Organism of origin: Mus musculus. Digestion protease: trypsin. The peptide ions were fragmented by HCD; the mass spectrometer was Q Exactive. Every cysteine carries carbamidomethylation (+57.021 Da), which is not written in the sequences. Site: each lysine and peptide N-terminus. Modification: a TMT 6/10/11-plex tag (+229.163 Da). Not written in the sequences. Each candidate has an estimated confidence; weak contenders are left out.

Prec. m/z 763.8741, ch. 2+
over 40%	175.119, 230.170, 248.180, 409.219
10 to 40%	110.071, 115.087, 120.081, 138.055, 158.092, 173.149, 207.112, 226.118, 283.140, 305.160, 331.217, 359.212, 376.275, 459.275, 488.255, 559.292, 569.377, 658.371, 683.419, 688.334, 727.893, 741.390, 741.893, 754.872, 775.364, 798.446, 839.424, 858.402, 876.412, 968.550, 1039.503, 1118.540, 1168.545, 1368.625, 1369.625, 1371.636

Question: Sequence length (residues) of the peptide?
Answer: It has 11 residues.

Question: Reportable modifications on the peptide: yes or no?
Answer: Yes, report deamidation on Q8.

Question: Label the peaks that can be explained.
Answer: y1 175.119, y3 409.219, y7 839.424, y9 1039.503, y10 1168.545, b1 359.212, b2 488.255, b3 559.292, b4 688.334, b5 775.364, b6 876.412, b8 1118.540, y1-NH3 158.092, y2-NH3 305.160, b6-H2O 858.402, a1 331.217, precursor-H2O(2+) 754.872, imm F 120.081, whole tag 230.170

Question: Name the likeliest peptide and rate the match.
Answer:
1. EEAESTLQ[Deamidated]SFR, probability 90%

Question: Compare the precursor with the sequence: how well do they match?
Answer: Computed m/z 763.8804, giving -8.3 ppm error.

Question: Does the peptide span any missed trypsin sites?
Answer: Count: 0.

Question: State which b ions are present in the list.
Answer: b1, b2, b3, b4, b5, b6 and b8.